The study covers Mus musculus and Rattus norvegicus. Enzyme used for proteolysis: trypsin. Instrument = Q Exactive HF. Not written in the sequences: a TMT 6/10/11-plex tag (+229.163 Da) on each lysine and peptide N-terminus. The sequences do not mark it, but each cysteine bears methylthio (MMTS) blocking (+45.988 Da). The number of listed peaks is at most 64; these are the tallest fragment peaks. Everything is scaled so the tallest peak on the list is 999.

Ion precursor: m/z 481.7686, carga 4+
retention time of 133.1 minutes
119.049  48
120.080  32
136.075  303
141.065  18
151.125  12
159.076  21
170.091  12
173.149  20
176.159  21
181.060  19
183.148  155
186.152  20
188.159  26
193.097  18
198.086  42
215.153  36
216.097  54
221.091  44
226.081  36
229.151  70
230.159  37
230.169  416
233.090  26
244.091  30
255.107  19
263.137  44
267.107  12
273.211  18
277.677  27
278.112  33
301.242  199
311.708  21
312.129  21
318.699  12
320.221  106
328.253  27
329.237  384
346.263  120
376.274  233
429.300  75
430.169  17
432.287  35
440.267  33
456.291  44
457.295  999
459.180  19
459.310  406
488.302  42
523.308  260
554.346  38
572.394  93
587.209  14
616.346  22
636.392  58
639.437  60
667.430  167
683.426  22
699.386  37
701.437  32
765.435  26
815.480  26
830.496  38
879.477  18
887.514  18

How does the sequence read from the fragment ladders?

The 4+ precursor at m/z 481.7686 corresponds to a neutral mass of 1923.045 Da.

The y series is read from the C-terminus and starts from water plus a proton (19.018):
y1 376.274: +357.256 = K(+229.16)
y2 523.308: +147.034 = M(+15.99)
y3 636.392: +113.084 = L/I
y4 765.435: +129.043 = E
y5 879.477: +114.042 = N
What is left from the last y ion to MH+: 1044.58 = a gap, left open

The b ladder begins at 1.007 (a proton) and is read from the N-terminus:
b1 329.237: +328.230 = V with the terminal +229.16
b2 457.295: +128.058 = Q
b3 554.346: +97.051 = P
b4 667.430: +113.084 = L/I
b5 830.496: +163.066 = Y
b6 887.514: +57.018 = G

From b 887.514, y 879.477 and the neutral mass: 158.07 = tentatively A + S, or G + T, order unknown

Putting the steps together: VQPLYG[158.07 Da]NELM(ox)K. This is not a full sequence. Mass does not tell L from I, so L stands for either.

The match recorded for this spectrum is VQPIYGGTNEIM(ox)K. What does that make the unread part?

158.07: GT, 158.069 by calculation
Whole peptide: calculated 1923.054 Da, measured 1923.045.

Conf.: very strong, 99%
Assigned peaks: {"y1": 376.274, "y2": 523.308, "y3": 636.392, "y3(2+)": 318.699, "y4": 765.435, "y5": 879.477, "b1": 329.237, "b2": 457.295, "b3": 554.346, "b4": 667.430, "b5": 830.496, "b6": 887.514, "y2-64": 459.310, "y3-64": 572.394, "y4-64": 701.437, "y5-64": 815.480, "b2-17": 440.267, "a1": 301.242, "a2": 429.300, "a4": 639.437, "internal GT-18": 141.065, "internal GT": 159.076, "internal YG-28": 193.097, "internal TN-18": 198.086, "internal TN": 216.097, "internal YG": 221.091, "internal NE-18": 226.081, "internal NE": 244.091, "internal YGG": 278.112, "Y immonium": 136.075, "cleaved tag": 230.169}